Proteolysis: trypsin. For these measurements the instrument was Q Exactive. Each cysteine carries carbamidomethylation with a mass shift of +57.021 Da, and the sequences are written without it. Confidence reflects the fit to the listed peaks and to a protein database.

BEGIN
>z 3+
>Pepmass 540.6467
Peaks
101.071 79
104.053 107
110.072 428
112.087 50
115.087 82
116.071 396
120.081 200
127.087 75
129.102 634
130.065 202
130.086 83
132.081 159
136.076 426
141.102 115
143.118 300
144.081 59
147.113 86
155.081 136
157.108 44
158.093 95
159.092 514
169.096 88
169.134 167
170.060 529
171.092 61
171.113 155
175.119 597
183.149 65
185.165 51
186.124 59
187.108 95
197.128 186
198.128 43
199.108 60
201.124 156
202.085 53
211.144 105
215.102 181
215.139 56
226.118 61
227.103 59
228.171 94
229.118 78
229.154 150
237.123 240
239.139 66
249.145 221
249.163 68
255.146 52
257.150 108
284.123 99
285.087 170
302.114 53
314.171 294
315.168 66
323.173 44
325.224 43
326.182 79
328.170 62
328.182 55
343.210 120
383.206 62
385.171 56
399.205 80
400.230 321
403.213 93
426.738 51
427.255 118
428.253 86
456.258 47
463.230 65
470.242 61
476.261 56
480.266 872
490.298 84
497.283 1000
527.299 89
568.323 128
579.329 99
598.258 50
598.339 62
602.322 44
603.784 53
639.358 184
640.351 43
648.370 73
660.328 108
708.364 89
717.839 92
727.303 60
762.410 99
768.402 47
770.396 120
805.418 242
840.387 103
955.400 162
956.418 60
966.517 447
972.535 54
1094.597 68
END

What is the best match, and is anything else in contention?
VAE(me)IVKPVMAAPGPAR
Conf.: strong, 90%

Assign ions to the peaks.
497.283  y5
175.119  y1
966.517  y10
400.230  y4
143.118  a2
314.171  b3
249.145  y5++
639.358  y7
171.113  b2
568.323  y6
343.210  y3
770.396  y8
427.255  b4
104.053  M immonium
158.093  y1-NH3
399.205  int. PVMA
326.182  y3-NH3
328.170  int. PVM
383.206  y4-NH3
470.242  int. PVMAA
226.118  int. APG
112.087  R-NH3 immonium
323.173  int. APGP
157.108  y1-H2O
325.224  int. VKP

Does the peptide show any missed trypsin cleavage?
None present.

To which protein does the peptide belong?
HMG box domain-containing protein (NCU03126, Q7SFW9), residues 9 to 24.

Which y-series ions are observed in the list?
y1, y3, y4, y5, y6, y7, y8 and y10.

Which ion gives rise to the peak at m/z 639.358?
m/z 639.358 represents y7, namely the last 7 residues (AAPGPAR), charge 1+.